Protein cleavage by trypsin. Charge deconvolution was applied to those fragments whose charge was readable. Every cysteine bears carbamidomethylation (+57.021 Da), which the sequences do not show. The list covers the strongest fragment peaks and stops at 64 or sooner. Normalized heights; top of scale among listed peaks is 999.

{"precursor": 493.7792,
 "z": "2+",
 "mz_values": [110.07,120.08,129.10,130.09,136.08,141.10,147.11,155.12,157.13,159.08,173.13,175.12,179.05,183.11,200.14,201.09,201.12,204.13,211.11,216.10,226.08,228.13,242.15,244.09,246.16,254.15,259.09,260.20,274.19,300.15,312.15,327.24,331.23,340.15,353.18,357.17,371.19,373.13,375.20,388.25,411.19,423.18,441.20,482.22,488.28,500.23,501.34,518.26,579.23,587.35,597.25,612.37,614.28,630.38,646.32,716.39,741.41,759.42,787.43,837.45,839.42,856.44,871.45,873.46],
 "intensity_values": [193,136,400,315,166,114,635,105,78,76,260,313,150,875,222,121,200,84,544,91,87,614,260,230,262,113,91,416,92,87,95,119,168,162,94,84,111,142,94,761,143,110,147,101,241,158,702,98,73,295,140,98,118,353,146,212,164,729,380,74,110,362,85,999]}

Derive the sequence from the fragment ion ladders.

Given a precursor m/z of 493.7792 and a charge of 2+, the neutral mass equals 985.544 Da.

We read the y series from the C-terminus, starting from water plus a proton (19.018):
y1 147.11: +128.09 = K
y2 260.20: +113.09 = L/I
y3 331.23: +71.03 = A
y4 388.25: +57.02 = G
y5 501.34: +113.09 = L/I
y6 630.38: +129.04 = E
y7 759.42: +129.04 = E
y8 873.46: +114.04 = N
Interval from the last y ion to the full peptide (MH+): 113.09 = L/I

b ions in order from the N-terminus, measured from a proton (1.007):
b2 228.13: +227.12 = tentatively A + R, or L/I + N, or Q + V, order unknown
b3 357.17: +129.04 = E

Match = LNEELGAIK, mass (calc.) = 985.544 Da. The masses do not tell L from I, so that choice is not read from the ladders.

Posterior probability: 0.99
Assigned peaks: 873.46 (y(8)), 388.25 (y(4)), 759.42 (y(7)), 501.34 (y(5)), 147.11 (y(1)), 228.13 (b(2)), 211.11 (b(2)-NH3), 260.20 (y(2)), 129.10 (y(1)-H2O), 856.44 (y(8)-NH3), 630.38 (y(6)), 130.09 (y(1)-NH3), 242.15 (internal LGA), 244.09 (internal NE), 200.14 (a(2)), 331.23 (y(3)), 741.41 (y(7)-H2O), 340.15 (b(3)-NH3), 373.13 (internal NEE), 371.19 (internal ELGA), 612.37 (y(6)-H2O), 259.09 (internal EE), 216.10 (internal NE-CO), 300.15 (internal ELG), 226.08 (internal NE-H2O), 357.17 (b(3))